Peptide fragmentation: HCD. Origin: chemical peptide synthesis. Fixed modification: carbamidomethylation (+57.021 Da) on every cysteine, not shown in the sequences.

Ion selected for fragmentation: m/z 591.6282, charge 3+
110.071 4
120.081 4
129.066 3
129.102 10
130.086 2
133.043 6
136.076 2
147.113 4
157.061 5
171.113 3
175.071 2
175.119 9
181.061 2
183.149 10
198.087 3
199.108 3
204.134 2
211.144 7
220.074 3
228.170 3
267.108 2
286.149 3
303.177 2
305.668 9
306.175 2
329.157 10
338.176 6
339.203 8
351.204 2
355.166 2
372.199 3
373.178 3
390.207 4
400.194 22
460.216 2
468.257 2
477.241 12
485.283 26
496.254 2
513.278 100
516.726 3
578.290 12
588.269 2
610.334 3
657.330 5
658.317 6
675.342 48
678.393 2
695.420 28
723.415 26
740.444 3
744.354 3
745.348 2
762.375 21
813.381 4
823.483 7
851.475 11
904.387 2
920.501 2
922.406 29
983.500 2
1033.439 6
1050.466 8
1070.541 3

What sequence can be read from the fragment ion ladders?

The uncharged mass of the precursor at m/z 591.6282 (3+) is 1771.863 Da.

y series, C-terminal residue first, counted from water plus a proton (19.018):
y1 175.119: +156.101 = R
y2 303.177: +128.058 = Q
y3 390.207: +87.030 = S
y4 477.241: +87.034 = S
y5 578.290: +101.049 = T
y6 675.342: +97.052 = P
y7 762.375: +87.033 = S
y8 922.406: +160.031 = C(+57.02)
y9 1050.466: +128.060 = Q
Delta (MH+ - last y): 722.40 = a stretch of undetermined residues

Start at 1.007 (a proton) and follow the b series from the N-terminus:
b? 329.157: +328.150 = a stretch of undetermined residues
b? 400.194: +71.037 = A
b? 513.278: +113.084 = L/I
b? 610.334: +97.056 = P
b? 723.415: +113.081 = L/I
b? 851.475: +128.060 = Q

These singly charged ions give only part of the sequence: {328.150}ALPLQCSPTSSQR. I and L are not distinguished.

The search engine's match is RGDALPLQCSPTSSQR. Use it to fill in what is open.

RGD accounts for the 328.150 gap (calc. 328.150).
Calculated mass 1771.864 Da; observed 1771.863 Da.

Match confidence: 99%
Assignments: [(133.043, "Imm-C(cam)"), (157.061, "int SS-H2O"), (171.113, "int PT-CO"), (175.071, "int SS"), (175.119, "y1"), (183.149, "int LP-CO"), (199.108, "int PT"), (211.144, "int LP"), (286.149, "y2-NH3"), (303.177, "y2"), (305.668, "b6++"), (329.157, "b3"), (338.176, "y6++"), (339.203, "int PLQ"), (372.199, "y3-H2O"), (390.207, "y3"), (400.194, "b4"), (460.216, "y4-NH3"), (477.241, "y4"), (485.283, "a5"), (496.254, "b5-NH3"), (513.278, "b5"), (516.726, "y9-H2O++"), (578.290, "y5"), (610.334, "b6"), (657.330, "y6-H2O"), (658.317, "y6-NH3"), (675.342, "y6"), (695.420, "a7"), (723.415, "b7"), (745.348, "y7-NH3"), (762.375, "y7"), (823.483, "a8"), (851.475, "b8"), (904.387, "y8-H2O"), (922.406, "y8"), (1033.439, "y9-NH3"), (1050.466, "y9")]